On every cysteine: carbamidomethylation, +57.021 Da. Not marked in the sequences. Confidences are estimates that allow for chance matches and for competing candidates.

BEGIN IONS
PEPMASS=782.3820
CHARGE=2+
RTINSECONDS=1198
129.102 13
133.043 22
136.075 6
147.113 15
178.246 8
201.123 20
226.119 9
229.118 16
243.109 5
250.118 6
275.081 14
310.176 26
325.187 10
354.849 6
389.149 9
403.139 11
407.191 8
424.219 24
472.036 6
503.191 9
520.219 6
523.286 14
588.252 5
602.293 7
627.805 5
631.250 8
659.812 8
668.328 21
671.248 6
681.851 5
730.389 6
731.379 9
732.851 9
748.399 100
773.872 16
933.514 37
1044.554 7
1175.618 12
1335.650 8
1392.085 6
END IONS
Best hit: VECNQGKPQVNYK - 0.99
Mods: only the fixed ones | Calculated mass: 1562.7511 Da | Error: -1.1 ppm | Share of listed intensity explained: 89% | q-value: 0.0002 | Precursor neutral mass: 1562.749 Da
Explained peaks:
- y1, 147.113
- y2, 310.176
- y3, 424.219
- y4, 523.286
- y6, 748.399
- y8, 933.514
- y10, 1175.618
- y11, 1335.650
- y11++, 668.328
- y12++, 732.851
- b2, 229.118
- b3, 389.149
- b4, 503.191
- b5, 631.250
- y1-H2O, 129.102
- y3-NH3, 407.191
- y6-NH3, 731.379
- y9-NH3, 1044.554
- y11-NH3++, 659.812
- b6-NH3, 671.248
- a2, 201.123
- p-NH3++, 773.872
- int PQ, 226.119
- int NQ, 243.109
- int CN, 275.081
- int PQV, 325.187
- int CNQ, 403.139
- int PQVNY, 602.293
- imm C(cam), 133.043
- imm Y, 136.075

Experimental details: Taxonomy: Prevotella intermedia ATCC 25611 = DSM 20706. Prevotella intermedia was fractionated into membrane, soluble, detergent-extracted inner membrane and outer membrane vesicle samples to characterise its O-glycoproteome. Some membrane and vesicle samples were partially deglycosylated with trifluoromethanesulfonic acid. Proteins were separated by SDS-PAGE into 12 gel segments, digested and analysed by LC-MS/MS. Sample conditions: strain: ATCC 25611. The protease used was trypsin. Fragmentation by HCD; spectra measured on Orbitrap Fusion Lumos.